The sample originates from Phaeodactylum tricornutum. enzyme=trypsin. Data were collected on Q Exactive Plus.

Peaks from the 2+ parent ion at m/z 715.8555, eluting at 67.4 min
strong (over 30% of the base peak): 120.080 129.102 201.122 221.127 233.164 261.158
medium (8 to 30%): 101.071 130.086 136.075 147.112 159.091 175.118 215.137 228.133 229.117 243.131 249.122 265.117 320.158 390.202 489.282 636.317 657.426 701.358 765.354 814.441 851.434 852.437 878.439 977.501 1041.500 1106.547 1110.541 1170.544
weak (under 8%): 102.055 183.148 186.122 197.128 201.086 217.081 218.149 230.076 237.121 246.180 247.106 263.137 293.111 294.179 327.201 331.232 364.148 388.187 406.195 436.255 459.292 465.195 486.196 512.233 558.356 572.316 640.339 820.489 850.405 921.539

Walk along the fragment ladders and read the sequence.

Converting the precursor at m/z 715.8555 (2+) to neutral mass gives 1429.696 Da.

Series: y; read from: C-terminus; start: water plus a proton (19.018):
y1 147.112: +128.094 = K
y2 246.180: +99.068 = V
y4 489.282: +243.102 = a gap that may be D + K, or D + Q, or E + N, or G + W (this step gives no order)
y5 636.317: +147.035 = M(+15.99)
y6 765.354: +129.037 = E
y7 878.439: +113.085 = L/I
y8 1041.500: +163.061 = Y
y9 1170.544: +129.044 = E
From: last y ion; to: whole peptide (MH+); difference: 260.16 = a gap that may be F + L/I (this step gives no order)

The b ions, taken from the N-terminus, build up from a proton (1.007):
b2 261.158: +260.151 = a gap that may be F + L/I (this step gives no order)
b3 390.202: +129.044 = E

These singly charged ions give only part of the sequence: <gap 260.151>EYLEM[+15.9949]<gap 243.102>VK. Leu and Ile weigh the same, so both are written L.

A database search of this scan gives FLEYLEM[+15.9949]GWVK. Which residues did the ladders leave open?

260.151 = FL (calculated 260.152)
243.102 = GW (calculated 243.101)
Calculated mass 1429.695 Da; observed 1429.696 Da.

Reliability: 0.99
Peak annotations:
- 102.055: imm. E
- 120.080: imm. F
- 129.102: y1-H2O
- 130.086: y1-NH3
- 136.075: imm. Y
- 147.112: y1
- 159.091: imm. W
- 215.137: internal LE-CO
- 233.164: a2
- 243.131: internal LE
- 246.180: y2
- 261.158: b2
- 265.117: internal EY-CO
- 293.111: internal EY
- 388.187: internal LEY-H2O
- 390.202: b3
- 406.195: internal LEY
- 489.282: y4
- 572.316: y5-CH4SO
- 636.317: y5
- 701.358: y6-CH4SO
- 765.354: y6
- 814.441: y7-CH4SO
- 878.439: y7
- 977.501: y8-CH4SO
- 1041.500: y8
- 1106.547: y9-CH4SO
- 1170.544: y9
Likely co-fragmented peptide: DLQGGKPLADDLTYVVQIAK/3 at m/z 715.39, with y2 218.149, b2 229.117, y3 331.232, y4 459.292, y5 558.356, y6 657.426, y7 820.489, y8 921.539, b11 1110.541